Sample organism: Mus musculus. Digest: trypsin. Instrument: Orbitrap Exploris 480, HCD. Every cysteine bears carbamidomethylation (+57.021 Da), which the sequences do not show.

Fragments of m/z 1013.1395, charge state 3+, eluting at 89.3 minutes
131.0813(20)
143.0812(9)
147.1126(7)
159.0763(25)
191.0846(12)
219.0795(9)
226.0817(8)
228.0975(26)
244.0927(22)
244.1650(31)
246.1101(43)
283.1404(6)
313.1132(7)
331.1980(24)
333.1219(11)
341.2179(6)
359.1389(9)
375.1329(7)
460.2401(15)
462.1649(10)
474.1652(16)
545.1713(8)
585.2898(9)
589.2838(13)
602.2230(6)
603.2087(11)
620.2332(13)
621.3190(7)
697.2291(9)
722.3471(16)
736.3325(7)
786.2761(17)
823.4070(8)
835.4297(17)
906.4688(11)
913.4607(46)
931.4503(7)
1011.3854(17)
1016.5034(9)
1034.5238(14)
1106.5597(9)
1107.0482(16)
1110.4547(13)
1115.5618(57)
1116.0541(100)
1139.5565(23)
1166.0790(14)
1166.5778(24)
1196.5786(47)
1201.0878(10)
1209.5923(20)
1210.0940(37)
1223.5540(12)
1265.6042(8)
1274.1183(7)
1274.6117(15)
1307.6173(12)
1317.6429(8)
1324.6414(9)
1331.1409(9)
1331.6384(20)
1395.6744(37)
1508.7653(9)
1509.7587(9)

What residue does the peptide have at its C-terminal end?
Lysine, written K.

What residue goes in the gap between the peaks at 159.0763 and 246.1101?
Spacing 87.0338 -> serine (S), residue mass 87.0320.

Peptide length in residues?
The peptide has 29 residues.

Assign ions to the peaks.
131.0813 a2, 147.1126 y1, 159.0763 b2, 191.0846 int(SM-CO), 219.0795 int(SM), 226.0817 int(NE-H2O), 228.0975 b3-H2O, 244.0927 int(NE), 244.1650 y2, 246.1101 b3, 283.1404 int(QGP), 331.1980 y3, 333.1219 int(SMN), 359.1389 b4-H2O, 375.1329 int(MNE), 460.2401 y4, 462.1649 int(SMNE), 474.1652 b5-NH3, 585.2898 int(PTGITD), 589.2838 y5, 602.2230 b6-H2O, 603.2087 b6-NH3, 620.2332 b6, 823.4070 y15^2+, 913.4607 y8, 931.4503 y17^2+, 1016.5034 y19^2+, 1106.5597 y21-H2O^2+, 1107.0482 y21-NH3^2+, 1115.5618 y21^2+, 1116.0541 y21^2+ M+1, 1139.5565 y10, 1166.0790 y22^2+, 1166.5778 y22^2+ M+1, 1196.5786 y11, 1201.0878 y23-NH3^2+, 1209.5923 y23^2+, 1210.0940 y23^2+ M+1, 1265.6042 y24-NH3^2+, 1274.1183 y24^2+, 1274.6117 y24^2+ M+1, 1307.6173 y12-NH3, 1324.6414 y12, 1331.1409 y25^2+, 1331.6384 y25^2+ M+1, 1395.6744 y13, 1508.7653 y14, 1509.7587 y14 M+1

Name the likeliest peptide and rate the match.
1) SASMNESTPTGITDHIAQGPEPNLEESPK 0.99